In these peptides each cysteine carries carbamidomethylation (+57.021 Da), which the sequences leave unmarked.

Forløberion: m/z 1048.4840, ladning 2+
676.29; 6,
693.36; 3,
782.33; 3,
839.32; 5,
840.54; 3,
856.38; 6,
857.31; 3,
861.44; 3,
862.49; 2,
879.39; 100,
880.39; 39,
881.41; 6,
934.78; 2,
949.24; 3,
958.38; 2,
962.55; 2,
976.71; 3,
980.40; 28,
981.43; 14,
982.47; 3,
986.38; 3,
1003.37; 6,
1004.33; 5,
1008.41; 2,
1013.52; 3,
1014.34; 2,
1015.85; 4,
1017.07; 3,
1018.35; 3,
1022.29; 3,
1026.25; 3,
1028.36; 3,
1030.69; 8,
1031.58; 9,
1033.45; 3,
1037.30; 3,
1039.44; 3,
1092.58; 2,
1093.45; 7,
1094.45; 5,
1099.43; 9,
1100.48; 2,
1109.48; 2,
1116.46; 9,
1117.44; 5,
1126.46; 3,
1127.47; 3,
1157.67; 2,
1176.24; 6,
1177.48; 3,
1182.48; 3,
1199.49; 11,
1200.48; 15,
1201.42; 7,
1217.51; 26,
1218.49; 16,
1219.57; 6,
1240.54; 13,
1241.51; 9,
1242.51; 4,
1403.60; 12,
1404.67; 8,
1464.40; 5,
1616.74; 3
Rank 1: CVGYNVYFLTPPTNCYK
P(correct): 90%
Elemental formula: C96H138N22O27S2
Calculated mass: 2094.9543 Da
Bond coverage: 7 of 16
Fragment ions:
* 676.29 = b6-NH3
* 782.33 = y6
* 839.32 = b7-NH3
* 856.38 = b7
* 857.31 = b7 M+1
* 861.44 = y7-H2O
* 862.49 = y7-H2O M+1
* 879.39 = y7
* 880.39 = y7 M+1
* 980.40 = y8
* 981.43 = y8 M+1
* 986.38 = b8-NH3
* 1003.37 = b8
* 1004.33 = b8 M+1
* 1039.44 = precursor-H2O++
* 1093.45 = y9
* 1094.45 = y9 M+1
* 1099.43 = b9-NH3
* 1100.48 = b9-NH3 M+1
* 1116.46 = b9
* 1117.44 = b9 M+1
* 1199.49 = b10-H2O
* 1200.48 = b10-NH3
* 1201.42 = b10-NH3 M+1
* 1217.51 = b10
* 1218.49 = b10 M+1
* 1240.54 = y10
* 1241.51 = y10 M+1
* 1403.60 = y11
* 1404.67 = y11 M+1
* 1616.74 = y13

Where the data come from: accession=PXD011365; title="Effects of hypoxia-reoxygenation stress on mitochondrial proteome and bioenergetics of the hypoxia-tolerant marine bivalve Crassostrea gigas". Source species: Magallana gigas. Sample conditions: material: gill mitochondria; extract: phosphoprotein-enriched mitochondrial proteins. The proteins were cleaved with trypsin. Expect fragment mass errors of up to 0.5 m/z.